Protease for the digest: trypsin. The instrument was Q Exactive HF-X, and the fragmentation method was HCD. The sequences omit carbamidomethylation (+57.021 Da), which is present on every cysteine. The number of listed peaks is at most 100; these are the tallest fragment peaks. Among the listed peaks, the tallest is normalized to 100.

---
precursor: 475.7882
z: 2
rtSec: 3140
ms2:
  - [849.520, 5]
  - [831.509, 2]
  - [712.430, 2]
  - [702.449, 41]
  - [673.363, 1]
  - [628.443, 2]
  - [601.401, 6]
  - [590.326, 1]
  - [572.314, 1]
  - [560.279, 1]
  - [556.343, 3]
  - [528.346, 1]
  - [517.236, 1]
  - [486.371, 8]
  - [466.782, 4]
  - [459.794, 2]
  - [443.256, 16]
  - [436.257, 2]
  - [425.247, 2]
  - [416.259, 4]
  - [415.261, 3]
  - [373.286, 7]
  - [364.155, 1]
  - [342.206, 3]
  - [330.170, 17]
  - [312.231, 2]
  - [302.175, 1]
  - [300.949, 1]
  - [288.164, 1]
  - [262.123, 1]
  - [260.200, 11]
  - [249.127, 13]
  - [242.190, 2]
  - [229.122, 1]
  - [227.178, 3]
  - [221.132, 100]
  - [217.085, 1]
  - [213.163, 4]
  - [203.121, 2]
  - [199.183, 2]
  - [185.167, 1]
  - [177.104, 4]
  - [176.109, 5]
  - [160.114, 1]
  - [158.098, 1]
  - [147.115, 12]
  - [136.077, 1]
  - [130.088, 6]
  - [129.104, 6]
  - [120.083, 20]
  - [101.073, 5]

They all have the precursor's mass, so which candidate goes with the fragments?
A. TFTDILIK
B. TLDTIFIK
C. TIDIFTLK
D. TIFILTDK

Candidate A: TFTDILIK. b and y ions with a match: 8 for A, 4 for B, 6 for C and 2 for D.

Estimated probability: 0.99
What each peak is: 120.083 [immonium F]; 129.104 [y1-H2O]; 130.088 [y1-NH3]; 147.115 [y1]; 199.183 [internal-IL-CO]; 217.085 [internal-TD]; 221.132 [a2]; 227.178 [internal-IL]; 229.122 [internal-DI]; 242.190 [y2-H2O]; 249.127 [b2]; 260.200 [y2]; 330.170 [internal-TDI]; 342.206 [internal-DIL]; 364.155 [internal-FTD]; 373.286 [y3]; 416.259 [y7-H2O++]; 443.256 [internal-TDIL]; 466.782 [prec-H2O++]; 486.371 [y4]; 560.279 [b5-H2O]; 601.401 [y5]; 673.363 [b6-H2O]; 702.449 [y6]; 831.509 [y7-H2O]; 849.520 [y7]